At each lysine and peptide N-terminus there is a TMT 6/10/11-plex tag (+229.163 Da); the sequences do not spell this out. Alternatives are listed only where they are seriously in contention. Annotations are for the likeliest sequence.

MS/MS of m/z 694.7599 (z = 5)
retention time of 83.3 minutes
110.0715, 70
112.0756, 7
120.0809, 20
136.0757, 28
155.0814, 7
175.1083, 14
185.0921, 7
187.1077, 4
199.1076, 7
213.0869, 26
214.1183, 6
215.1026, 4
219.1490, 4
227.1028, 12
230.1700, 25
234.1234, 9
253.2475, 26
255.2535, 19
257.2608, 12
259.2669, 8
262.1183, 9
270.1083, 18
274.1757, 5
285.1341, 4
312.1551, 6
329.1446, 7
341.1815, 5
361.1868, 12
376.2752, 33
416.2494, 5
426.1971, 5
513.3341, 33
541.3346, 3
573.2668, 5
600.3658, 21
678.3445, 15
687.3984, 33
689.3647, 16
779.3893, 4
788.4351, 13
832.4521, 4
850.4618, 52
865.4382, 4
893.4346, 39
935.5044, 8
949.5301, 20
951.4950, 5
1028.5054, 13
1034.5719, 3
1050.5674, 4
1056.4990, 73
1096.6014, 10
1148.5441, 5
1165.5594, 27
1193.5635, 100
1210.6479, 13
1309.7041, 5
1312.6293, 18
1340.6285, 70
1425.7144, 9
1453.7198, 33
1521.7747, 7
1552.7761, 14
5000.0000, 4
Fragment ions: {"376.28": "y1", "513.33": "y2", "600.37": "y3", "687.40": "y4", "850.46": "y5", "949.53": "y6", "1096.60": "y7", "1210.65": "y8", "1309.70": "y9", "416.25": "b1", "678.34": "b3", "779.39": "b4", "893.43": "b5", "1056.50": "b6", "1193.56": "b7", "1340.63": "b8", "1453.72": "b9", "1552.78": "b10", "832.45": "y5-H2O", "865.44": "a5", "1028.51": "a6", "1165.56": "a7", "1312.63": "a8", "1425.71": "a9", "155.08": "internal GP", "185.09": "internal PD-CO", "187.11": "internal DV-CO", "199.11": "internal PE-CO", "213.09": "internal PD", "214.12": "internal VN", "215.10": "internal DV", "227.10": "internal PE", "234.12": "internal NF-CO", "262.12": "internal NF", "270.11": "internal GPD", "285.13": "internal HF", "312.16": "internal PDV", "329.14": "internal DVN", "361.19": "internal VNF", "426.20": "internal PDVN", "573.27": "internal PDVNF", "110.07": "immonium H", "120.08": "immonium F", "136.08": "immonium Y", "230.17": "cleaved tag"}
Proposed peptide: WFDTNYHFIVPELGPDVNFVYSSHK (confidence 99%)
Modified residues: only the fixed ones | Molecular formula: C160[13C]8H235N35[15N]2O43 | Theoretical neutral mass: 3468.7549 Da | Mass error: +2.4 ppm | Intensity explained: 85% | From protein: 5-methyltetrahydropteroyltriglutamate--homocysteine S-methyltransferase (KIW84_032937, A0A068LJH6) | Residues: 112-136 | Organism: Pisum sativum | Neutral mass: 3468.763 Da

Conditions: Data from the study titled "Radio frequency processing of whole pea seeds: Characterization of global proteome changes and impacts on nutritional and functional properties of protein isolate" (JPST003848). Biological source: Lathyrus oleraceus subsp. oleraceus. Experimental condition: material: seed protein isolate. Proteins were proteolysed with trypsin. Instrument of acquisition: Q Exactive.